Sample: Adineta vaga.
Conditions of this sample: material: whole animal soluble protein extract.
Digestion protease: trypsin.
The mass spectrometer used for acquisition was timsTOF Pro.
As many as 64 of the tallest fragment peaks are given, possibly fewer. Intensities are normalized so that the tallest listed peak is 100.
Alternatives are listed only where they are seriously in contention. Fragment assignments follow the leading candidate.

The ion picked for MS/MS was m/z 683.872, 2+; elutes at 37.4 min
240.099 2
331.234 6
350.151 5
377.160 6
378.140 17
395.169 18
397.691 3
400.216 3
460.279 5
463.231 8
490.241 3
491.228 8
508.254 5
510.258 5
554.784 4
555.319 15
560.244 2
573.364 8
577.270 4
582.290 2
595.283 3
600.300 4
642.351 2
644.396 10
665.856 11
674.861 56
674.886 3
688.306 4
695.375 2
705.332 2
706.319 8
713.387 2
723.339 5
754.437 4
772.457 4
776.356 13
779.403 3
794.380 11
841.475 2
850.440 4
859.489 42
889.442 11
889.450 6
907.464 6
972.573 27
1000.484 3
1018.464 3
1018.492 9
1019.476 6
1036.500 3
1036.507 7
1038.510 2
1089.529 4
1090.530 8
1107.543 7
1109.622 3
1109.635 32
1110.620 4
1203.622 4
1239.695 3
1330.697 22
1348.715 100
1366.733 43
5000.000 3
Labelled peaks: y3 +ALK at 331.234; y4 +E at 460.279; y5 +L at 573.364; y6 +A at 644.396; y7 +Q at 772.457; y8 +S at 859.489; y9 +I at 972.573; y10 +H at 1109.635; y10 2+ at 555.319; b3 +QEH at 395.169; b4 +I at 508.254; b5 +S at 595.283; b6 +Q at 723.339; b7 +A at 794.380; b7 2+ at 397.691; b8 +L at 907.464; b9 +E at 1036.507; b10 +A at 1107.543; y8-H2O at 841.475; b2-H2O at 240.099; b3-H2O at 377.160; b3-NH3 at 378.140; b4-H2O at 490.241; b4-NH3 at 491.228; b5-H2O at 577.270; b6-H2O at 705.332; b6-NH3 at 706.319; b8-H2O at 889.450; b9-H2O at 1018.492; b9-NH3 at 1019.476; b10-H2O at 1089.529; prec-H2O 2+ at 674.861; prec at 1366.733; int(ISQA) at 400.216
Plausible peptides:
1) QEHISQALEALK: 99%
Chemical formula: C59H99N17O20; Explained intensity: 61%; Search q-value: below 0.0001